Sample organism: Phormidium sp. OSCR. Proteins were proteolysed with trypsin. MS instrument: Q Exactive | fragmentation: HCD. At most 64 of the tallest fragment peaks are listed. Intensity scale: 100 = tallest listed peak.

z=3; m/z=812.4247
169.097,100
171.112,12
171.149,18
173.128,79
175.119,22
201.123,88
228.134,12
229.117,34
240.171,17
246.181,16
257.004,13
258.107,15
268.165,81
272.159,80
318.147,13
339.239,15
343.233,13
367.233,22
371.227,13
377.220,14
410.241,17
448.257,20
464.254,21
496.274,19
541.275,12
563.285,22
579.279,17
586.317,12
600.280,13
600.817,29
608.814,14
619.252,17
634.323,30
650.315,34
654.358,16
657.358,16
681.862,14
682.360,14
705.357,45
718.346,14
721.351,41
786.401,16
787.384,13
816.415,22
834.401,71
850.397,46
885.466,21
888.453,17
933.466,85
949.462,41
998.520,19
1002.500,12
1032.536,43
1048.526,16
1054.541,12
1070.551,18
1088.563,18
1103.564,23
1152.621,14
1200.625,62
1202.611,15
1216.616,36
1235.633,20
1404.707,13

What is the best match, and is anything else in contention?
{"SIAVGM(ox)IETLGFPAVVEAADAMVK": 0.99}

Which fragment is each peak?
169.097 int. PA, 171.112 int. AV, 173.128 a2, 201.123 b2, 228.134 int. AVG, 229.117 int. VE, 246.181 y2, 258.107 int. AAD, 268.165 int. PAV, 272.159 b3, 318.147 int. GM(ox)I, 343.233 a4, 367.233 int. PAVV, 371.227 b4, 377.220 y3, 410.241 b5-H2O, 448.257 y4, 496.274 int. PAVVE, 563.285 y5, 600.817 y12^2+, 634.323 y6, 705.357 y7, 834.401 y8, 933.466 y9, 1032.536 y10, 1070.551 b11-H2O, 1088.563 b11, 1103.564 y11, 1200.625 y12, 1235.633 b12, 1404.707 y14

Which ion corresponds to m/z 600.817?
The peak at m/z 600.817 belongs to y12^2+, i.e. the last 12 residues (PAVVEAADAMVK), charge 2+.

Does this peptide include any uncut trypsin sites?
No.